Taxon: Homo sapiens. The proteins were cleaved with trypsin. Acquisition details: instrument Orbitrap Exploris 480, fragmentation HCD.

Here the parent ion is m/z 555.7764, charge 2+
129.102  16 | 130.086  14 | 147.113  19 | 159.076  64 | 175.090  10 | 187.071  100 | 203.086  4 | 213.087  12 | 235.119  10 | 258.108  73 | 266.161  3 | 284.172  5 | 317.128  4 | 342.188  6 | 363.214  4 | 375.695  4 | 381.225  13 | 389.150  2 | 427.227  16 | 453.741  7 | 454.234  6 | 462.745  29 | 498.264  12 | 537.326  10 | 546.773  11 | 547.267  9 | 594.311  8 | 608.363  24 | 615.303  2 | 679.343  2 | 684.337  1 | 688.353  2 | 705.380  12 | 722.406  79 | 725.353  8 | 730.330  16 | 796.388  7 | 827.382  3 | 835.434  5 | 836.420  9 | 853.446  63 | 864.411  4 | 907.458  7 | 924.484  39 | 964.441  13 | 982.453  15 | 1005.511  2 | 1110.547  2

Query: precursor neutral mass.
1109.538 Da, the result of (m/z minus 1.00728) times 2.

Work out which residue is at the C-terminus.
It is lysine (K).

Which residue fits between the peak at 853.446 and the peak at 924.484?
The gap comes to 71.038. The residue that fits is alanine (A), residue mass 71.037.

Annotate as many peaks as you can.
147.113 [y1] | 284.172 [y2] | 381.225 [y3] | 537.326 [y4] | 608.363 [y5] | 722.406 [y6] | 853.446 [y7] | 427.227 [y7++] | 924.484 [y8] | 462.745 [y8++] | 498.264 [y9++] | 187.071 [b2] | 258.108 [b3] | 389.150 [b4] | 730.330 [b7] | 827.382 [b8] | 964.441 [b9] | 129.102 [y1-H2O] | 130.086 [y1-NH3] | 266.161 [y2-H2O] | 363.214 [y3-H2O] | 705.380 [y6-NH3] | 836.420 [y7-NH3] | 907.458 [y8-NH3] | 454.234 [y8-NH3++] | 159.076 [a2] | 546.773 [precursor-H2O++] | 547.267 [precursor-NH3++] | 1110.547 [precursor] | 175.090 [internal-AM-CO] | 203.086 [internal-AM] | 235.119 [internal-PH] | 317.128 [internal-AMN] | 342.188 [internal-NAR]

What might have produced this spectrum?
DAAMNARPHK
Conf.: confident

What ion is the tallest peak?
m/z 187.071 is assigned as b2, that is, the first 2 residues (DA), charge 1+.

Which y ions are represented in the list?
y1, y2, y3, y4, y5, y6, y7, y8 and y9.